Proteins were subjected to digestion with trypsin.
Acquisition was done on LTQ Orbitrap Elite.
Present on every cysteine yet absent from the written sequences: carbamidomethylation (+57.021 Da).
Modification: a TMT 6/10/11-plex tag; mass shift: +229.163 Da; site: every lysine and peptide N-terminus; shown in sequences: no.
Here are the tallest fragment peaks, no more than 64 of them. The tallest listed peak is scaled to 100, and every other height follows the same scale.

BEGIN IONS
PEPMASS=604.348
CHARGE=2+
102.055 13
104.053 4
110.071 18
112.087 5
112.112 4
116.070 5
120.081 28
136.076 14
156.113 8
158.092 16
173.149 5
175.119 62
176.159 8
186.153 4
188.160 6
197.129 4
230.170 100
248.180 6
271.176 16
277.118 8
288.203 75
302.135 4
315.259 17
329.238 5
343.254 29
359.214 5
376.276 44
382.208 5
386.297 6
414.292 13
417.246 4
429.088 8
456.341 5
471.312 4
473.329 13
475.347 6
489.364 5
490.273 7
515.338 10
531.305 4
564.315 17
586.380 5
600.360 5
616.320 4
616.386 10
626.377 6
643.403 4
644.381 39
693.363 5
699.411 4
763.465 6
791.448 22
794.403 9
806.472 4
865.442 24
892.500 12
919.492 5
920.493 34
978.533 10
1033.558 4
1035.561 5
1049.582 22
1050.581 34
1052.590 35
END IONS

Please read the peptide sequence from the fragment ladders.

The neutral mass calculated from the precursor m/z 604.348 and charge 2+ is 1206.681 Da.

y ions read from the C-terminal end; the starting point is water plus a proton (19.018):
y1 175.119: +156.101 = R
y2 288.203: +113.084 = L/I
y3 417.246: +129.043 = E
y4 564.315: +147.069 = F
y5 693.363: +129.048 = E
y6 794.403: +101.040 = T
y7 865.442: +71.039 = A
The last y ion falls 342.25 short of MH+, which corresponds to L/I with the terminal +229.16

b series, read from the N-terminus, starting from a proton (1.007):
b1 343.254: +342.247 = L/I with the terminal +229.16
b2 414.292: +71.038 = A
b3 515.338: +101.046 = T
b4 644.381: +129.043 = E
b5 791.448: +147.067 = F
b6 920.493: +129.045 = E
The whole peptide (MH+ - H2O) lies 269.19 above the last b ion, matching a gap, perhaps L/I + R

The peptide assignment is LATEFELR, for which the calculated mass is 1206.681 Da. These steps cannot tell L from I.

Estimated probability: 99%
Peak labels:
175.119	y1
288.203	y2
417.246	y3
564.315	y4
693.363	y5
794.403	y6
865.442	y7
343.254	b1
414.292	b2
515.338	b3
644.381	b4
791.448	b5
920.493	b6
158.092	y1-NH3
271.176	y2-NH3
626.377	b4-H2O
315.259	a1
386.297	a2
616.386	a4
892.500	a6
277.118	internal EF
302.135	internal ATE
102.055	imm. E
112.087	imm. R-NH3
120.081	imm. F
230.170	whole tag